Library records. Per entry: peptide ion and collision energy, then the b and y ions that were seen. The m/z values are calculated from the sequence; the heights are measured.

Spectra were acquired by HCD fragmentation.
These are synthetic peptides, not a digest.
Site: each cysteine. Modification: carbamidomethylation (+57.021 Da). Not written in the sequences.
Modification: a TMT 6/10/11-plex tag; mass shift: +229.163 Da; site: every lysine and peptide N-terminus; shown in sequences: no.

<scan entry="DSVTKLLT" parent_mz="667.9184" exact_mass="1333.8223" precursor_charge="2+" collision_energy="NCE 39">
<productMz>345.197 432.229 495.305 531.298 551.847 608.389 632.345 703.492 804.539 903.608 990.640</productMz>
<int>44 27 84 26 100 62 17 9 12 4 10</int>
<ion>"b1" "b2" "b5^2" "b3" "b6^2" "b7^2" "b4" "y4" "y5" "y6" "y7"</ion>
</scan>

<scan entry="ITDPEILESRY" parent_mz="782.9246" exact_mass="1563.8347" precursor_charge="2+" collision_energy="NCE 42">
<productMz>182.081 338.182 343.254 425.214 444.302 554.257 559.329 656.382 667.341 780.425 785.424 898.508 909.468 1006.520 1011.592 1121.547 1140.635 1222.595 1227.667</productMz>
<int>1 3 22 34 12 3 89 6 4 14 52 17 1 100 4 1 2 3 1</int>
<ion>"y1" "y2" "b1" "y3" "b2" "y4" "b3" "b4" "y5" "y6" "b5" "b6" "y7" "y8" "b7" "y9" "b8" "y10" "b9"</ion>
</scan>

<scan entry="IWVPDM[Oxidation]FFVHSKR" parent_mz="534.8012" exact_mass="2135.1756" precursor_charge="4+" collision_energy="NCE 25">
<productMz>343.254 378.738 383.896 428.272 432.908 501.806 503.601 529.334 536.624 575.340 628.402 648.858 706.371 754.898 840.482 987.517</productMz>
<int>4 2 1 4 6 12 100 41 1 20 65 15 17 67 6 2</int>
<ion>"b1" "y4^2" "y7^3" "y5^2" "y8^3" "y6^2" "y10^3" "b2" "y11^3" "y7^2" "b3" "y8^2" "y9^2" "y10^2" "b5" "b6"</ion>
</scan>

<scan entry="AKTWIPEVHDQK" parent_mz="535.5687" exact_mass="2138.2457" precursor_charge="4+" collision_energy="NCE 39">
<productMz>301.207 329.736 376.276 378.714 380.260 428.248 473.300 504.334 507.638 529.842 541.296 545.980 578.368 619.361 642.889 658.465 692.424 756.420 759.513 818.467 855.489 945.592 1058.676 1081.584</productMz>
<int>2 3 25 50 12 15 68 51 3 100 9 7 4 60 74 1 15 11 2 1 2 4 6 3</int>
<ion>"b1" "b2^2" "y1" "y4^2" "b3^2" "y5^2" "b4^2" "y2" "b9^3" "b5^2" "y7^2" "b10^3" "b6^2" "y3" "b7^2" "b2" "b8^2" "y4" "b3" "b10^2" "y5" "b4" "b5" "y7"</ion>
</scan>

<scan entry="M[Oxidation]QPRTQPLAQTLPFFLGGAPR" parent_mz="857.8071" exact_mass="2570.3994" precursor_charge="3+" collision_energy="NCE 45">
<productMz>175.119 229.130 272.172 343.209 359.206 377.206 400.230 457.252 494.266 505.264 542.792 570.336 588.332 599.334 634.853 698.882 717.404 749.406 805.948 859.466 864.473 907.502 961.525 987.524 1034.078 1074.609 1086.595 1098.108 1175.657 1268.698 1303.716 1374.753 1487.837 1584.890 1712.948 1813.996</productMz>
<int>23 3 30 6 2 6 10 28 6 17 2 23 2 5 5 6 56 6 2 1 25 9 100 1 6 17 1 3 23 1 10 13 3 13 2 1</int>
<ion>"y1" "y5^2" "y2" "y3" "y7^2" "b1" "y4" "y5" "b6^2" "b2" "b7^2" "y6" "y11^2" "b8^2" "b9^2" "b10^2" "y7" "b11^2" "b12^2" "b5" "y8" "y17^2" "y9" "b6" "y19^2" "y10" "b17^2" "y20^2" "y11" "b9" "y12" "y13" "y14" "y15" "y16" "y17"</ion>
</scan>

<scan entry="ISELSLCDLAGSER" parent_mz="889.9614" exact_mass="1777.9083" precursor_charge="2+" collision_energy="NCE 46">
<productMz>175.119 304.162 343.254 391.194 430.286 448.215 519.252 559.329 632.336 672.413 747.363 759.445 872.529 907.394 1020.478 1032.560 1107.510 1147.587 1220.594 1349.637 1436.669</productMz>
<int>100 12 60 8 42 15 16 77 71 34 5 37 6 3 2 2 3 12 4 1 3</int>
<ion>"y1" "y2" "b1" "y3" "b2" "y4" "y5" "b3" "y6" "b4" "y7" "b5" "b6" "y8" "y9" "b7" "y10" "b8" "y11" "y12" "y13"</ion>
</scan>

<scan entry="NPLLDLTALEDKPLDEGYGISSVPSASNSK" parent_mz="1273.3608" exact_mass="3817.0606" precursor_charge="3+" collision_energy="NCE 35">
<productMz>344.213 376.276 441.266 460.256 463.308 554.350 577.351 664.383 667.434 735.420 782.461 891.524 895.545 919.505 996.593 1018.573 1054.106 1067.630 1105.605 1118.627 1147.138 1180.714 1192.637 1197.650 1228.670 1255.163 1305.721 1309.756 1313.723 1319.684 1362.743 1411.745 1424.783 1450.289 1518.811 1582.827 1711.870</productMz>
<int>44 25 6 3 9 19 6 9 12 6 34 19 16 100 12 9 28 3 9 6 6 3 22 28 12 6 6 6 6 6 9 6 19 9 6 6 6</int>
<ion>"b1" "y1" "b2" "y7^2" "y2" "b3" "y3" "y4" "b4" "y5" "b5" "b12^2" "b6" "y7" "b7" "y8" "b15^2" "b8" "y9" "b16^2" "b17^2" "b9" "y10" "y19^2" "b18^2" "y20^2" "y11" "b10" "b20^2" "y21^2" "y12" "y23^2" "b11" "b23^2" "y25^2" "y14" "y15"</ion>
</scan>

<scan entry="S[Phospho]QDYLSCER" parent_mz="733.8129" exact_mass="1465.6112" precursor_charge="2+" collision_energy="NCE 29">
<productMz>175.119 304.162 397.169 464.192 525.227 551.224 640.254 664.308 803.317 827.372 916.401 942.399 1070.457 1292.507</productMz>
<int>55 8 32 10 4 28 64 20 21 100 22 15 30 8</int>
<ion>"y1" "y2" "b1" "y3" "b2" "y4" "b3" "y5" "b4" "y6" "b5" "y7" "y8" "b8"</ion>
</scan>

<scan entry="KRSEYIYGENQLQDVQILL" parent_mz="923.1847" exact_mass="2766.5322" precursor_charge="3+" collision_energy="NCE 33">
<productMz>132.102 245.186 358.270 480.306 486.329 561.837 587.428 618.379 699.911 700.424 792.943 849.964 913.994 959.604 970.536 1034.565 1092.078 1141.613 1205.642 1235.751 1262.184</productMz>
<int>5 55 5 10 2 10 2 26 21 21 38 40 100 2 48 21 98 26 40 2 5</int>
<ion>"y1" "y2" "y3" "b4^2" "y4" "b5^2" "b1" "b6^2" "b7^2" "y6" "b9^2" "b10^2" "b11^2" "b4" "b12^2" "b13^2" "b14^2" "b15^2" "b16^2" "b6" "b17^2"</ion>
</scan>

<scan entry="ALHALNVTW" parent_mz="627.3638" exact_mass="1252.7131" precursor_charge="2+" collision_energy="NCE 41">
<productMz>205.097 301.207 306.145 311.697 368.239 414.291 425.261 474.795 551.350 622.387 735.471 849.514</productMz>
<int>16 19 11 100 21 77 37 3 66 48 11 15</int>
<ion>"y1" "b1" "y2" "b4^2" "b5^2" "b2" "b6^2" "b7^2" "b3" "b4" "b5" "b6"</ion>
</scan>

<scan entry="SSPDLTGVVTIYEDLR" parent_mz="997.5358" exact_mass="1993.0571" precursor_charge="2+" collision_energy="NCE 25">
<productMz>175.119 288.203 317.202 403.230 404.234 616.314 695.336 729.398 808.420 830.446 887.467 909.468 986.536 1008.536 1164.626 1186.652 1265.674 1299.736 1378.758 1590.837 1591.842 1677.869 1706.869</productMz>
<int>9 100 12 10 31 55 6 8 4 8 3 4 11 10 11 4 9 9 38 20 15 8 38</int>
<ion>"y1" "y2" "b1" "y3" "b2" "b4" "y5" "b5" "y6" "b6" "b7" "y7" "b8" "y8" "y10" "b10" "y11" "b11" "y12" "y14" "b13" "y15" "b14"</ion>
</scan>

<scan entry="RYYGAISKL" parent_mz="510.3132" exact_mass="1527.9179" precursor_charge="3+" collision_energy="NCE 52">
<productMz>132.102 193.639 275.171 356.703 385.213 386.271 420.732 477.274 489.360 520.790 549.335 576.392 689.476 712.398 769.419 817.534 840.457 1040.573</productMz>
<int>12 86 14 7 43 84 26 9 41 7 10 100 14 17 73 8 49 8</int>
<ion>"y1" "b1^2" "b2^2" "b3^2" "b4^2" "b1" "b5^2" "b6^2" "y2" "b7^2" "b2" "y3" "y4" "b3" "b4" "y6" "b5" "b7"</ion>
</scan>

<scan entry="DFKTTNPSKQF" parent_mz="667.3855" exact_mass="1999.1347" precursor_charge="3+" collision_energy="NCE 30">
<productMz>294.145 345.197 418.247 425.265 475.269 475.789 492.266 526.313 583.335 631.861 651.403 675.377 738.435 754.945 828.480 835.488 854.006 949.530 1050.578 1051.619 1151.626 1165.662</productMz>
<int>2 25 20 13 2 16 4 33 100 9 10 10 7 6 21 41 2 11 4 4 4 8</int>
<ion>"y2" "b1" "y5^2" "b3^2" "y6^2" "b4^2" "b2" "b5^2" "b6^2" "b7^2" "y3" "b8^2" "y4" "y9^2" "y10^2" "y5" "b9^2" "y6" "y7" "b5" "y8" "b6"</ion>
</scan>

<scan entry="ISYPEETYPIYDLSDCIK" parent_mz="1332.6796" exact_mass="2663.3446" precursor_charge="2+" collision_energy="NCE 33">
<productMz>343.254 376.276 430.286 489.360 593.350 649.390 764.417 819.445 851.449 948.488 964.534 1049.535 1079.560 1212.599 1242.624 1452.761 1615.824</productMz>
<int>50 44 63 18 100 74 10 16 21 24 36 31 12 36 12 35 7</int>
<ion>"b1" "y1" "b2" "y2" "b3" "y3" "y4" "b5" "y5" "b6" "y6" "b7" "y7" "b8" "y8" "y10" "y11"</ion>
</scan>